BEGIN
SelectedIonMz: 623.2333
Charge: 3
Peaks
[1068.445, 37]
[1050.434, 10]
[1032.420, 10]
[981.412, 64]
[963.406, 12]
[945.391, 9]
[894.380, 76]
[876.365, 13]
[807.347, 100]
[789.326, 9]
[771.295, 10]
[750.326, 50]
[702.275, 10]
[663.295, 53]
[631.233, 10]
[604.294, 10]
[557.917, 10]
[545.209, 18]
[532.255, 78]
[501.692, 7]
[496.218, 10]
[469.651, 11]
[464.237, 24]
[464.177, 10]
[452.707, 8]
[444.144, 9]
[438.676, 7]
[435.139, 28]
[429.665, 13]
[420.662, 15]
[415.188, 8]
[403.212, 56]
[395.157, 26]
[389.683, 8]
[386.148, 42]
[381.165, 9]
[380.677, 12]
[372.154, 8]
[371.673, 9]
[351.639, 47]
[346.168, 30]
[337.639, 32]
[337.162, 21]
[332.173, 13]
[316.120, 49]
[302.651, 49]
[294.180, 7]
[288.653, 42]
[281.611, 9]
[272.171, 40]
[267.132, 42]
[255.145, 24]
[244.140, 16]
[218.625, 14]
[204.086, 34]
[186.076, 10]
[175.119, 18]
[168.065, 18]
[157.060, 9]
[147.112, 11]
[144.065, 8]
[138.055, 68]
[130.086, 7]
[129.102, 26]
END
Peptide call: SRT(ph)HS(ph)ASSSGSMEMPR (0.65); or S(ph)RTHS(ph)ASSSGSMEMPR (0.30)
Same sequence; the site is what is uncertain.
Protein match: Protein NDRG3 (ndrg3, Q6DFS4)
Organism: Xenopus tropicalis
Precursor neutral mass: 1866.678 Da
Peak annotations for the first candidate: 175.12 -> y1, 272.17 -> y2, 403.21 -> y3, 532.26 -> y4, 663.30 -> y5, 750.33 -> y6, 807.35 -> y7, 894.38 -> y8, 981.41 -> y9, 1068.45 -> y10, 244.14 -> b2, 281.61 -> b4²⁺, 444.14 -> b7²⁺, 255.15 -> y2-NH3, 1050.43 -> y10-H2O, 464.24 -> b4-H3PO4, 631.23 -> b5-H3PO4, 316.12 -> b5-H3PO4²⁺, 702.28 -> b6-H3PO4, 351.64 -> b6-H3PO4²⁺, 395.16 -> b7-H3PO4²⁺, 435.14 -> b7-H2O²⁺, 438.68 -> b8-H3PO4²⁺

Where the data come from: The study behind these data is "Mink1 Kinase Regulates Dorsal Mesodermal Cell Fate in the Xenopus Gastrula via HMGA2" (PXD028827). Species of origin: Xenopus tropicalis. Recorded for this sample: material: whole embryo lysate, soluble fraction; genotype: mink1 crispant; treatment: Cas9 with mink1 sgRNA injection; time: stage 12. The mass spectrometer was LTQ Orbitrap Elite.